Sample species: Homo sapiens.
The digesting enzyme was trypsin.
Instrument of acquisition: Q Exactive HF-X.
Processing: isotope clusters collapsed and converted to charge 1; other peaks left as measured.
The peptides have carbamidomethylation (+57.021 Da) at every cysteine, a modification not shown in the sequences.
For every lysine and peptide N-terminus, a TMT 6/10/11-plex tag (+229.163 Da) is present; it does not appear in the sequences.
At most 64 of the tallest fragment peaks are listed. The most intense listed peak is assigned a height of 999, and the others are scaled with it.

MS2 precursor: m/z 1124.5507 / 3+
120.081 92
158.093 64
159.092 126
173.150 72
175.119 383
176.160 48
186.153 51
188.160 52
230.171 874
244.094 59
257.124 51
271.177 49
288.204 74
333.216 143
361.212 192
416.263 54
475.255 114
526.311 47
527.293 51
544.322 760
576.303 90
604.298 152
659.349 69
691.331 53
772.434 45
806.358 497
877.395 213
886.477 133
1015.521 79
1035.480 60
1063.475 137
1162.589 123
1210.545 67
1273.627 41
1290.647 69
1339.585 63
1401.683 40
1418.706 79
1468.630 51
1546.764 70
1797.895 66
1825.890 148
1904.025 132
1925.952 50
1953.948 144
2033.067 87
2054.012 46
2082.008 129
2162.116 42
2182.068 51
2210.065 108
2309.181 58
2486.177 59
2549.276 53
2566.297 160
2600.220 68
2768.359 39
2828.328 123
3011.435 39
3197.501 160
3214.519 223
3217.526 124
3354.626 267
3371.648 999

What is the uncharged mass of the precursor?
It is 3370.630 Da, since (m/z − 1.00728) × 3 gives that value.

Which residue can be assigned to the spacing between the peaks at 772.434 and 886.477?
Here the gap is 114.043, a match for asparagine (N) with its residue mass of 114.043.

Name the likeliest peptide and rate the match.
#1 MNESDAWFEEKQQQFENLDQQLR [0.99]

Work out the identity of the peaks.
120.081  immonium F
158.093  y1-NH3
159.092  immonium W
175.119  y1
230.171  whole tag
244.094  int(NE)
257.124  int(QQ)
271.177  y2-NH3
288.204  y2
333.216  a1
361.212  b1
416.263  y3
475.255  b2
526.311  y4-H2O
527.293  y4-NH3
544.322  y4
576.303  a3
604.298  b3
659.349  y5
691.331  b4
772.434  y6
806.358  b5
877.395  b6
886.477  y7
1015.521  y8
1035.480  a7
1063.475  b7
1162.589  y9
1210.545  b8
1273.627  y10-NH3
1290.647  y10
1339.585  b9
1401.683  y11-NH3
1418.706  y11
1468.630  b10
1546.764  y12
1797.895  a11
1825.890  b11
1904.025  y13
1925.952  a12
1953.948  b12
2033.067  y14
2054.012  a13
2082.008  b13
2162.116  y15
2182.068  a14
2210.065  b14
2309.181  y16
2486.177  b16
2549.276  y18-NH3
2566.297  y18
2600.220  b17
2768.359  y20
2828.328  b19
3011.435  y22
3371.648  parent

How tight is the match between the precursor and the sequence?
We calculate m/z 1124.5504, so the error is +0.3 ppm.

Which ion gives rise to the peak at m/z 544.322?
The peak at m/z 544.322 is the ion y4, which here means the last 4 residues (QQLR), charge 1+.

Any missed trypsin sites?
1: after K11.